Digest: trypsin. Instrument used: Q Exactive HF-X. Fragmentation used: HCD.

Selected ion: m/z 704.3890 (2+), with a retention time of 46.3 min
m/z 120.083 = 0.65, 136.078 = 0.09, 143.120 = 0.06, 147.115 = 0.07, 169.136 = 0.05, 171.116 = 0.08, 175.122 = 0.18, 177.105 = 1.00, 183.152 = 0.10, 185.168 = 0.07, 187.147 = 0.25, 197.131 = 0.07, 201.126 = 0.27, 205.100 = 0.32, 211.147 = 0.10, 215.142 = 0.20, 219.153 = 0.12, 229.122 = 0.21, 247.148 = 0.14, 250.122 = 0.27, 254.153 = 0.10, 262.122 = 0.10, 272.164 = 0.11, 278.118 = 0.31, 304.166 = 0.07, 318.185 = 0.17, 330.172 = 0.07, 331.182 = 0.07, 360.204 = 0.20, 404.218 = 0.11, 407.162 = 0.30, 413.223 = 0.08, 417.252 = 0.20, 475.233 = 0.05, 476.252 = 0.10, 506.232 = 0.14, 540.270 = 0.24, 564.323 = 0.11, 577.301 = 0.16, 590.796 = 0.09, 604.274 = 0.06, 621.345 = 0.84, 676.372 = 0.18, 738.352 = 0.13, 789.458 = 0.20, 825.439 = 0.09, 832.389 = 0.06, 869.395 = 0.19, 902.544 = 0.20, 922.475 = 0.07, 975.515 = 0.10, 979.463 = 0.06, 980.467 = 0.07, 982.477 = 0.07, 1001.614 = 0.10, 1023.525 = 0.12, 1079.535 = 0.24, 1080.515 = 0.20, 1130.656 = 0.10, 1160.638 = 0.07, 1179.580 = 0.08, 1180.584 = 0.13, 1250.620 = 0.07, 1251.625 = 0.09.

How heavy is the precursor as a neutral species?
With 1.00728 as the proton mass, (m/z − 1.00728) × 2 = 1406.763 Da.

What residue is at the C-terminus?
The residue is lysine (K).

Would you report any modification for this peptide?
No, there is none to report.

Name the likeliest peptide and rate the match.
#1 NYEVIIVTGTNGK | 0.99

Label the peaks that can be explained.
y1 (147.115) | y3 (318.185) | y5 (476.252) | y6 (577.301) | y7 (676.372) | y8 (789.458) | y9 (902.544) | y10 (1001.614) | y11 (1130.656) | b2 (278.118) | b3 (407.162) | b4 (506.232) | a2 (250.122) | imm. Y (136.078)

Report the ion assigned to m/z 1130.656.
Ion: y11. m/z: 1130.656. Corresponds to the last 11 residues (EVIIVTGTNGK), charge 1+.

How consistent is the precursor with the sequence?
Theoretical m/z = 704.3775, thus error = +16.3 ppm.